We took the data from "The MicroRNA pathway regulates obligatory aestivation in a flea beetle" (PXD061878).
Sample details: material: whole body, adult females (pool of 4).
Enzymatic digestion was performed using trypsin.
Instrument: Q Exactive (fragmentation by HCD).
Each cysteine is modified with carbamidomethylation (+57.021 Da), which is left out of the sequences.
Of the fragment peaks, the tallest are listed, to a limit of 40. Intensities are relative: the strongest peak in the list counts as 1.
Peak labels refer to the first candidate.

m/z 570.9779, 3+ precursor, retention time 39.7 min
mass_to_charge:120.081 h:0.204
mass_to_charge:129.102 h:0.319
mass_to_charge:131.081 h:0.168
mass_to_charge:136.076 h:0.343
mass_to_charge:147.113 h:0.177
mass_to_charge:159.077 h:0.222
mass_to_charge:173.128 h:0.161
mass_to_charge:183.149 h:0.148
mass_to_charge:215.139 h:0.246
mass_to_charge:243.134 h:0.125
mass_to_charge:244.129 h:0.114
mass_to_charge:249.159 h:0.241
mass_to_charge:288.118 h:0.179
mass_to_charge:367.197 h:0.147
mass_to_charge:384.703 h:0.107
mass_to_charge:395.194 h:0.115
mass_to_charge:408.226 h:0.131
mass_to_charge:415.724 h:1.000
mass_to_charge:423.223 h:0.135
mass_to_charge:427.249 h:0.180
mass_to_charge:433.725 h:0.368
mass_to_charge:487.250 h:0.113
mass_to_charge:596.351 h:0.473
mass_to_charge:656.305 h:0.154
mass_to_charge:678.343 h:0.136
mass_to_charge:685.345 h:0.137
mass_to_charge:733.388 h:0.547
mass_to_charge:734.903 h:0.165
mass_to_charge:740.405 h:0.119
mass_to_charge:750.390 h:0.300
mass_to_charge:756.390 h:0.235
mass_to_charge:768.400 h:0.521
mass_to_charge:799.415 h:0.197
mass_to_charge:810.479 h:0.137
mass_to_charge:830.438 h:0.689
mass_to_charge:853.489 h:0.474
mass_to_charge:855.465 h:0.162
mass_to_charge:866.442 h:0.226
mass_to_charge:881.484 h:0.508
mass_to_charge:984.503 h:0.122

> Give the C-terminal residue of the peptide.
K (lysine).

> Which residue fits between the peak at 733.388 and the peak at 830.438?
The match is proline (P): gap 97.050, residue mass 97.053.

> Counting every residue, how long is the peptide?
16 amino acid residues.

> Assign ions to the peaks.
120.081 is imm. F | 129.102 is y1-H2O | 131.081 is y2++ | 147.113 is y1 | 159.077 is AS internal | 215.139 is a2 | 243.134 is b2 | 244.129 is y2-NH3 | 367.197 is y6++ | 384.703 is b8++ | 408.226 is y3 | 415.724 is y7++ | 423.223 is PPLD internal | 733.388 is y6 | 734.903 is y14++ | 740.405 is a8 | 750.390 is b8-H2O | 768.400 is b8 | 799.415 is y15++ | 830.438 is y7 | 853.489 is a9 | 881.484 is b9

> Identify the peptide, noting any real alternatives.
IEGRPGASLPPLDFNK - 0.99

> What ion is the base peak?
The peak at m/z 415.724 is the ion y7++, which here means the last 7 residues (PPLDFNK), charge 2+.

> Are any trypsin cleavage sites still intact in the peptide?
Missed sites: 0.

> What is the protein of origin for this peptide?
Pyruvate carboxylase (PSYICH_LOCUS11609, A0A9P0CYZ9), residues 980 to 995.

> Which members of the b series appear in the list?
b2, b8 and b9.